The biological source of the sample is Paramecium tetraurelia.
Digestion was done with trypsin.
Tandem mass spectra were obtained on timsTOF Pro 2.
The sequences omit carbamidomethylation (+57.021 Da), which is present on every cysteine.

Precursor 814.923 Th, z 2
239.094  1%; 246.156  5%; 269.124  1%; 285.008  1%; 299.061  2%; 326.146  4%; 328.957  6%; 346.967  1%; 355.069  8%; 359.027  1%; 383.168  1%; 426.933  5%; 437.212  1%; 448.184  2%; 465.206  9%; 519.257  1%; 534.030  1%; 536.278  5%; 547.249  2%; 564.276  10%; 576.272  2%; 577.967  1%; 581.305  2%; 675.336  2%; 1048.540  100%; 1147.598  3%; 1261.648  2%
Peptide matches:
#1 VGPNNVPYIVTNDAR: high
Theoretical neutral mass: 1627.8318 Da
Bond coverage: 6 of 14
Observed mass: 1627.831 Da
Stretches of unproven order: V1-N4, P7-I9, T11-D13, A14-R15
Identified fragments: y2 = 246.156 | y5 = 576.272 | y6 = 675.336 | y9 = 1048.540 | y10 = 1147.598 | y11 = 1261.648 | b6 = 581.305 | b5-NH3 = 465.206 | b6-NH3 = 564.276 | internal GPN = 269.124 | internal PNN = 326.146 | internal GPNN = 383.168